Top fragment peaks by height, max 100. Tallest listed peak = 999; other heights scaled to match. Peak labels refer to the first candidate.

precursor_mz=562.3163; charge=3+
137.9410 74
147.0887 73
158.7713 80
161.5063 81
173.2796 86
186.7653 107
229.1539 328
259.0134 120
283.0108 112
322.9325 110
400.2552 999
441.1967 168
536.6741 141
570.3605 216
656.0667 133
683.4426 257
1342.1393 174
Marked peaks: {"y4": 400.26, "y6 +GL": 570.36, "y7 +L": 683.44, "int(PVED)": 441.20}
Match: FALPVEDMVLGLPVGK
Confidence in the match: 0.60
Not ruled out: none

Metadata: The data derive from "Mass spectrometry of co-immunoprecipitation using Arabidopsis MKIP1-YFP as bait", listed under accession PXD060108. The sample material stems from Arabidopsis thaliana. Recorded for this sample: strain: Col-0; extract: anti-YFP co-immunoprecipitate. The digest was prepared with trypsin. Instrument = Q Exactive. Fragments with a clear isotope pattern were recalculated as singly charged ions.